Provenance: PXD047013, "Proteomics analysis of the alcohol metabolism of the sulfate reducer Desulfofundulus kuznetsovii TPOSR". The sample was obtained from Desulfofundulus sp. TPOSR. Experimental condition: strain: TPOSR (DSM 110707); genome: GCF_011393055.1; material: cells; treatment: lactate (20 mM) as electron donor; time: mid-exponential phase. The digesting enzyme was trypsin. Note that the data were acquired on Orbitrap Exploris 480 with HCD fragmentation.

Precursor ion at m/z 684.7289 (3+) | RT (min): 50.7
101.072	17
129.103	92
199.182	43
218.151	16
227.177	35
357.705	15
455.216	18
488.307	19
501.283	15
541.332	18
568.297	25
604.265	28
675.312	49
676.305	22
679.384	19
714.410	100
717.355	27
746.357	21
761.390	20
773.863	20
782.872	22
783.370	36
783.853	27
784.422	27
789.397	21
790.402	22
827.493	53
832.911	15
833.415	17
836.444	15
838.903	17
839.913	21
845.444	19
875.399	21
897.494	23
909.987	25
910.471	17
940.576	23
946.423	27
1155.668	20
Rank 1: DQKIGEILSQILPEDLLK, probability 90%
Modifications: none | Calculated monoisotopic mass: 2051.1514 Da | Error: +6.5 ppm | Bond coverage: 6 of 17 | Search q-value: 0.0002 | Protein match: ATP-dependent Clp protease ATP-binding subunit ClpX (clpX, A0A1M6IYF7) | Location: 272-289 | Measured neutral mass: 2051.165 Da
Fragment ions: 488.307 = y4, 714.410 = y6 +PE, 357.705 = y6^2, 827.493 = y7 +L, 940.576 = y8 +I, 1155.668 = y10 +SQ, 784.422 = b7, 897.494 = b8 +L, 129.103 = y1-H2O, 455.216 = internal LPED, 568.297 = internal PEDLL, 101.072 = immonium Q